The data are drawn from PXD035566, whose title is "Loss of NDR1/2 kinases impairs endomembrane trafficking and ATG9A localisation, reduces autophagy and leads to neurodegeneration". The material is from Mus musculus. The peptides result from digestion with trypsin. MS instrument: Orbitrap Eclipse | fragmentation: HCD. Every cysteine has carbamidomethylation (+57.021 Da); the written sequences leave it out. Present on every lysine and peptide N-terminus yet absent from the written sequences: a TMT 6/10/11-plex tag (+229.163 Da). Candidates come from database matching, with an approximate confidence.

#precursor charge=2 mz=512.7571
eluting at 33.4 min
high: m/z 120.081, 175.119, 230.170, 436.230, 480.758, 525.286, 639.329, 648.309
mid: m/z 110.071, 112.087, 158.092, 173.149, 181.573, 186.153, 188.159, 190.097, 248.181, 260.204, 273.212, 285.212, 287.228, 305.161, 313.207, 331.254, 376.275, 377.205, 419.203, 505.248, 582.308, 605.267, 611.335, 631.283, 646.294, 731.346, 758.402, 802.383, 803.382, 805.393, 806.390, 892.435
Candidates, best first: {"M[Oxidation]PDGGFR": "95%"}
Monoisotopic mass: 1023.5011 Da
Precursor error: -1.4 ppm
Explained intensity: 63%
Bonds covered: 3 of 6
Organism: Mus musculus
Labelled peaks: 112.087 [imm. R-17], 120.081 [imm. F], 158.092 [y1-17], 175.119 [y1], 230.170 [intact tag], 305.161 [y2-17], 377.205 [b1], 419.203 [y4-17], 436.230 [y4], 480.758 [p-64(2+)], 525.286 [b3-64], 582.308 [b4-64], 631.283 [y6-17], 639.329 [b5-64], 648.309 [y6]